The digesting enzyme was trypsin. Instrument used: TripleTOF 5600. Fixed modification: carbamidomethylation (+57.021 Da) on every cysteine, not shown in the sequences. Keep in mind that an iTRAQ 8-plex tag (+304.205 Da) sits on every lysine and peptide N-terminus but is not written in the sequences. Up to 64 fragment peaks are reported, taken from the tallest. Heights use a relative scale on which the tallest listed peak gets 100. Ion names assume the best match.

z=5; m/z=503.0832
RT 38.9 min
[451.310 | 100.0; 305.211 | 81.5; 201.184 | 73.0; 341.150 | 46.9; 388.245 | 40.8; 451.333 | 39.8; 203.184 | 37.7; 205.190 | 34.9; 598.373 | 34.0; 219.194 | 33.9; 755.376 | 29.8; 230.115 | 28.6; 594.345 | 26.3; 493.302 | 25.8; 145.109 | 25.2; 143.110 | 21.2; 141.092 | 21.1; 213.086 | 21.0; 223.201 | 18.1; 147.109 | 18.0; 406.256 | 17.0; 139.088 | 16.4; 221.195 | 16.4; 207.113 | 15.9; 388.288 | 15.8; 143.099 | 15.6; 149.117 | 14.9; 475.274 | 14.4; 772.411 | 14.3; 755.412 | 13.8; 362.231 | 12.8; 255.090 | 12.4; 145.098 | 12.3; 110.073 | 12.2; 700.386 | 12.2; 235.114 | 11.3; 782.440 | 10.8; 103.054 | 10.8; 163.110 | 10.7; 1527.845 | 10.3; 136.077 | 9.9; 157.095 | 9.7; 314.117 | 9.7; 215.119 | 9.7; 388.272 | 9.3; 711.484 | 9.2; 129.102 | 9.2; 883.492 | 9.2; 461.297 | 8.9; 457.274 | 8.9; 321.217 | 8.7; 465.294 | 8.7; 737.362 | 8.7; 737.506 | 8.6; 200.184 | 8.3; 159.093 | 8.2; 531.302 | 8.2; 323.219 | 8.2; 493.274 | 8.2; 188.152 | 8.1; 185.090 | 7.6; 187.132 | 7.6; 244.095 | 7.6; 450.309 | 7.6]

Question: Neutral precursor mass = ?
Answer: 2510.380 Da, obtained as 5 × (m/z − 1.00728).

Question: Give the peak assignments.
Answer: {"cleaved tag": 305.211, "b1": 406.256, "y1": 451.310, "a2": 465.294, "b2-H2O": 475.274, "b2": 493.302, "b5^2": 594.345, "b7^2": 700.386, "y3": 711.484, "b4": 755.376, "b8-H2O^2": 755.412, "b8": 1527.845}

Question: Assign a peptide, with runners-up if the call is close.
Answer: TSFDKPDQMAALFK
P(correct): 99%

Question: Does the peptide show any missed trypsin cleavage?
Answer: No.

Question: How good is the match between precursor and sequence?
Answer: The error is -7.0 ppm relative to the theoretical m/z of 503.0867.

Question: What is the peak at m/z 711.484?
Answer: That peak, m/z 711.484, is y3: the last 3 residues (LFK), charge 1+.